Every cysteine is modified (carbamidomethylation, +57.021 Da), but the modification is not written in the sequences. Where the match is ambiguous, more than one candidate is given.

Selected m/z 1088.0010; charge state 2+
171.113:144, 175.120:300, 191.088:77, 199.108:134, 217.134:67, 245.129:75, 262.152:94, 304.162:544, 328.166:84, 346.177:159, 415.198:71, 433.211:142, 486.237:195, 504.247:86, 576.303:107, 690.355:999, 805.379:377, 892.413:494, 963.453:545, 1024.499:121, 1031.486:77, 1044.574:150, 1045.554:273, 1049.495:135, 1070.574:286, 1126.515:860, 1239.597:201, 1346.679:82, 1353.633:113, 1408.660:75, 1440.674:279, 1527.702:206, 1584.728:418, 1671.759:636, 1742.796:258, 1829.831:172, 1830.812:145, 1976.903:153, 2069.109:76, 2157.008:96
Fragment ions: 175.120 = y1 | 262.152 = y2 | 690.355 = y7 | 805.379 = y8 | 892.413 = y9 | 963.453 = y10 | 1126.515 = y11 | 1239.597 = y12 | 1353.633 = y13 | 1440.674 = y14 | 1527.702 = y15 | 1584.728 = y16 | 1671.759 = y17 | 1742.796 = y18 | 1829.831 = y19 | 1976.903 = y20 | 199.108 = b2 | 346.177 = b3 | 433.211 = b4 | 504.247 = b5 | 1049.495 = b11 | 328.166 = b3-H2O | 415.198 = b4-H2O | 486.237 = b5-H2O | 1031.486 = b11-H2O | 171.113 = a2 | 217.134 = PF-CO internal | 245.129 = PF internal
What it could be:
1. TPFSASGSSNIYASN(+0.98)GGSNISR, probability 99%
Formula: C90H139N27O36; Theoretical neutral mass: 2173.9876 Da; Mass error: -0.1 ppm; Cleavages seen: 16 of 21; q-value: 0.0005; Protein: Monoacyl phosphatidylinositol tetramannoside-binding protein LpqW (SRIMR7_23100, A0ABY3Z419); Position in protein: 468-489; Species: Streptomyces rimosus; Order not shown by the fragments: T1-P2, G16-I20

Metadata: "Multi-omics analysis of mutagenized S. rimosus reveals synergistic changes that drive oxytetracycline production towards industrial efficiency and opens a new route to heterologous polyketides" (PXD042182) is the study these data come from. Derived from Streptomyces rimosus subsp. rimosus. Sample conditions: material: cells. The digestion used trypsin. For these measurements the instrument was Q Exactive HF. Fragment m/z values are singly charged equivalents where a charge could be assigned, and as recorded otherwise.